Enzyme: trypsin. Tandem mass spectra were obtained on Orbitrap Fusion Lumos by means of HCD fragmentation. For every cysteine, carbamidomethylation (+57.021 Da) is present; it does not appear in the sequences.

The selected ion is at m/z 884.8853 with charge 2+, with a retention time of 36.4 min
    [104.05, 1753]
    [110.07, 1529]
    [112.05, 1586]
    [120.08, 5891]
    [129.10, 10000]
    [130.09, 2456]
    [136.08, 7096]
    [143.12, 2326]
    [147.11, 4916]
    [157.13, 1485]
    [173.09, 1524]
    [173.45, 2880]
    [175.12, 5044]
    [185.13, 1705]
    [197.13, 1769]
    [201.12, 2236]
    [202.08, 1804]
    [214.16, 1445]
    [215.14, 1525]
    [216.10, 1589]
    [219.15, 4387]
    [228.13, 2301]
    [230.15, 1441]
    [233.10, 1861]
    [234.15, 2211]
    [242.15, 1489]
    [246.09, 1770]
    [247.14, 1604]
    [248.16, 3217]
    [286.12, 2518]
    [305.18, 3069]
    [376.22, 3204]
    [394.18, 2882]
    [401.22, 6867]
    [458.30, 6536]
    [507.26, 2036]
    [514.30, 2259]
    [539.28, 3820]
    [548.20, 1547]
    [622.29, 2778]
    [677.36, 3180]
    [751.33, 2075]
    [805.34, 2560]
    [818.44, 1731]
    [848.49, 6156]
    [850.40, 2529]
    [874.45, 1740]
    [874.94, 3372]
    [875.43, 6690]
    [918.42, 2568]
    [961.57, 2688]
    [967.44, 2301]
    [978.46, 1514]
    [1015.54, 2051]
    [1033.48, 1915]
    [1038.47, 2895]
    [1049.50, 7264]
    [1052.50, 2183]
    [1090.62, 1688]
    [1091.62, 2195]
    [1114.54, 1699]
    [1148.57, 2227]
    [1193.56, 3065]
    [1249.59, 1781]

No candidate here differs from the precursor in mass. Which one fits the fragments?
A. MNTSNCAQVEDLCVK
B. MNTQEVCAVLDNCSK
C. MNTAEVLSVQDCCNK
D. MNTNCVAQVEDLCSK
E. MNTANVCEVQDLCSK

Answer: D
Matched ions (b and y): 3 for A, 4 for B, 2 for C, 11 for D and 7 for E.

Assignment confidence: 0.99
Fragment assignments: 129.10 -> y1-H2O, 1049.50 -> y9, 147.11 -> y1, 394.18 -> y3, 622.29 -> y5, 850.40 -> y7, 130.09 -> y1-NH3, 1148.57 -> y10, 234.15 -> y2, 751.33 -> y6, 507.26 -> y4, 246.09 -> b2, 104.05 -> immonium M, 978.46 -> y8